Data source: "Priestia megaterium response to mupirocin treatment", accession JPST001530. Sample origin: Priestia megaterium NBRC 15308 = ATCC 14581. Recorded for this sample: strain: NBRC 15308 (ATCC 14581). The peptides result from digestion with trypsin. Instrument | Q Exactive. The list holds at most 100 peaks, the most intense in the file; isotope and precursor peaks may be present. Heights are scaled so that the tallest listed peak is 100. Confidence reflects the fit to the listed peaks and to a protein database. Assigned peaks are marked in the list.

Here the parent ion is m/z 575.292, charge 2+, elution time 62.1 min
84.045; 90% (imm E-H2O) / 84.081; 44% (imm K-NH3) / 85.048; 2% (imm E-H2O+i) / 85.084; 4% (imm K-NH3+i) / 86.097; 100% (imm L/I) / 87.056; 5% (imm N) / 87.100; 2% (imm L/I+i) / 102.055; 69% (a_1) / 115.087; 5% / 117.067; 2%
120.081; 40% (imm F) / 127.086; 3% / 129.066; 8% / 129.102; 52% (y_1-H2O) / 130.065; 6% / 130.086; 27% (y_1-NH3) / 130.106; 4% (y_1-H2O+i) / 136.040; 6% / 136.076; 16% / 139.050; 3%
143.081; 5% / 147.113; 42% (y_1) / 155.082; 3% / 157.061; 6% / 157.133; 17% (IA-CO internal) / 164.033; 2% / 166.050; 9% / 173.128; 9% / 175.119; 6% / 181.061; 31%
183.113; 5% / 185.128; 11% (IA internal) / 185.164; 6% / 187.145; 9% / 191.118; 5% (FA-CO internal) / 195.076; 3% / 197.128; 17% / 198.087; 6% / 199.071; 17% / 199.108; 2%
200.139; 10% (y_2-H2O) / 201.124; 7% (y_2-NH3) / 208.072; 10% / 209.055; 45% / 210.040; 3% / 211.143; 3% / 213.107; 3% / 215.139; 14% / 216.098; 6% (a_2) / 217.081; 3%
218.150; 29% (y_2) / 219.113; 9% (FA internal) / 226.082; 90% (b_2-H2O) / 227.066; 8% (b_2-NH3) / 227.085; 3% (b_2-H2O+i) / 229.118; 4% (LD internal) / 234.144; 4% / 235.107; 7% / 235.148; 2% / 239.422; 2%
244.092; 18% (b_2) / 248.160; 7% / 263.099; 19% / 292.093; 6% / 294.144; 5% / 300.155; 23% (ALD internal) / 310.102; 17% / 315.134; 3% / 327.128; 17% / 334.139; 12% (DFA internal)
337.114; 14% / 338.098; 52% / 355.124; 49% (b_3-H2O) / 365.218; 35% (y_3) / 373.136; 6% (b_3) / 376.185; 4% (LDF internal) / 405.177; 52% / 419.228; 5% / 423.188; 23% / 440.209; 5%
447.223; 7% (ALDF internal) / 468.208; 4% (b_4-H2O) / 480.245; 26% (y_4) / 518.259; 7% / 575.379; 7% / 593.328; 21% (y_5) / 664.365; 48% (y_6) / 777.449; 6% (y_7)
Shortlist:
1) ENEIALDFAK [confident]
Modifications: none; Elemental formula: C51H80N12O18; Calculated monoisotopic mass: 1148.5714 Da; Bonds covered: 8 of 9; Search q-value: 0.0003; Source protein: Bacterial PH domain protein (BG04_1699, A0A0B6A844); Organism: Priestia megaterium; Stretches of unproven order: E1-N2